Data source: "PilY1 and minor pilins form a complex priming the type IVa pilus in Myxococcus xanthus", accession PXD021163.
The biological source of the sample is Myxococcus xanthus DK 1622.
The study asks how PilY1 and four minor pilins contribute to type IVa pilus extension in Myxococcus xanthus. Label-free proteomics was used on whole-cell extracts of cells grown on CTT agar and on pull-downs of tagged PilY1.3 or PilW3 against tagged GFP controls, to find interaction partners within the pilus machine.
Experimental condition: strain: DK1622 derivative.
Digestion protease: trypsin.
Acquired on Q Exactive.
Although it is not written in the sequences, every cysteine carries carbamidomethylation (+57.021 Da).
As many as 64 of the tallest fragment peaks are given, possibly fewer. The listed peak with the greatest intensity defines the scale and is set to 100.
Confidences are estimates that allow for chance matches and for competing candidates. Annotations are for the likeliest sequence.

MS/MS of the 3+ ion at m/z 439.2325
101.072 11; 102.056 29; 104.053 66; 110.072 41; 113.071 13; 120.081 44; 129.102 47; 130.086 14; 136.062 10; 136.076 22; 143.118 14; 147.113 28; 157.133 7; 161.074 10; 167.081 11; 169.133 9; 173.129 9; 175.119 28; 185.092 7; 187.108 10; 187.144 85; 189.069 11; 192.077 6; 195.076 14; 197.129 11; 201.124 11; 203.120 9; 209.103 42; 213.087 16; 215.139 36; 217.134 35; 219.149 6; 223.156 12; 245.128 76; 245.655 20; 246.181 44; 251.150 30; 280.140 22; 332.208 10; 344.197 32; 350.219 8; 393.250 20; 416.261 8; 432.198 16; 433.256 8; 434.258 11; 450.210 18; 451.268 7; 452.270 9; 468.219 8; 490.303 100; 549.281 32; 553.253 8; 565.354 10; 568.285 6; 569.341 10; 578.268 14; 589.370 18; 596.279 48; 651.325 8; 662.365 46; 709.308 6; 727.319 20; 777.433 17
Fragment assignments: y1 +K at 147.113, y2 +V at 246.181, y3 +F at 393.250, y3²⁺ at 197.129, y4 +P at 490.303, y4²⁺ at 245.655, y5 +V at 589.370, y7 +GM at 777.433, b2 +AH at 209.103, b3 +A at 280.140, b5 +ST at 468.219, b7 +AG at 596.279, b8 +M at 727.319, y1-H2O at 129.102, y1-NH3 at 130.086, b5-H2O at 450.210, b7-H2O at 578.268, b8-H2O at 709.308, a7 at 568.285, int. GM-CO at 161.074, int. GM at 189.069, int. PF-CO at 217.134, int. PF at 245.128, int. VPF at 344.197, imm M at 104.053, imm H at 110.072, imm F at 120.081
Ranking:
1. AHASTAGMVPFVK [0.99]
Elemental formula: C59H94N16O16S | Matched intensity: 58% | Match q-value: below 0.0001 | From protein: Phosphoglycerate kinase (pgk, Q1D8J0) | Residues: 152-164 | Taxon: Myxococcus xanthus | Precursor neutral mass: 1314.676 Da | Order taken from the database: A1-H2, S4-T5